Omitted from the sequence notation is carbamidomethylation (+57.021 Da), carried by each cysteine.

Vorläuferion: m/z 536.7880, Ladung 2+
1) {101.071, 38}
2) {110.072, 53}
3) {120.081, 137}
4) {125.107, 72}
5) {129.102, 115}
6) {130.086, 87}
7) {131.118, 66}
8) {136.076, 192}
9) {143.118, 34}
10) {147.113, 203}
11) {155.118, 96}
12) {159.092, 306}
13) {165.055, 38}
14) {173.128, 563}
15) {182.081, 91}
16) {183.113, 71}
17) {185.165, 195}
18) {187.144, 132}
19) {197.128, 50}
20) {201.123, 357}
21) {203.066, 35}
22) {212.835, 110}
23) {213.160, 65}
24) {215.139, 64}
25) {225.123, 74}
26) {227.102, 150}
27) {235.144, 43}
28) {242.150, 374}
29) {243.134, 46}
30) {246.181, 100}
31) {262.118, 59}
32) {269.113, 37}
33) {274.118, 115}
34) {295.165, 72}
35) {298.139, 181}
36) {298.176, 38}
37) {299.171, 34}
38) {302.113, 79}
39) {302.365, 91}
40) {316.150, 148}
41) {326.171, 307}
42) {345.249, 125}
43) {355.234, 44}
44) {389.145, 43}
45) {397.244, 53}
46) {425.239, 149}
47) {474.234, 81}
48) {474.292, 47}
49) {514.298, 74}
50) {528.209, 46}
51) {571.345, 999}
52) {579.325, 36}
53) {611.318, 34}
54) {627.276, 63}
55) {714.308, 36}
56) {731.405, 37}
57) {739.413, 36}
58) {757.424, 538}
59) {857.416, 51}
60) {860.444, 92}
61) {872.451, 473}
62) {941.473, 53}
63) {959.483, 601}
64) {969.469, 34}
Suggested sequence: LSDWPEVVK, 0.99
Molecular formula: C50H77N11O15 | Calculated mass: 1071.5601 Da | Share of listed intensity explained: 67% | Bonds covered: 8 of 8 | Neutral mass: 1071.561 Da
Fragment annotation: y5 571.35 | y8 959.48 | a2 173.13 | y6 757.42 | y7 872.45 | b2 201.12 | internal PEV 326.17 | imm(W) 159.09 | y1 147.11 | b3-H2O 298.14 | internal PE 227.10 | internal PEVV 425.24 | b3 316.15 | y3 345.25 | internal DW-CO 274.12 | y1-H2O 129.10 | y2 246.18 | y1-NH3 130.09 | internal DW 302.11 | b2-H2O 183.11 | y8-H2O 941.47 | y4 474.29 | internal DWPE 528.21 | internal SDW 389.15 | y6-H2O 739.41 | internal SD 203.07

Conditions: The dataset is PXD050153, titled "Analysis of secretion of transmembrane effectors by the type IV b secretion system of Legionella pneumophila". Sample origin: Legionella pneumophila. The proteins had been digested by trypsin. MS/MS on Q Exactive, fragmentation by HCD.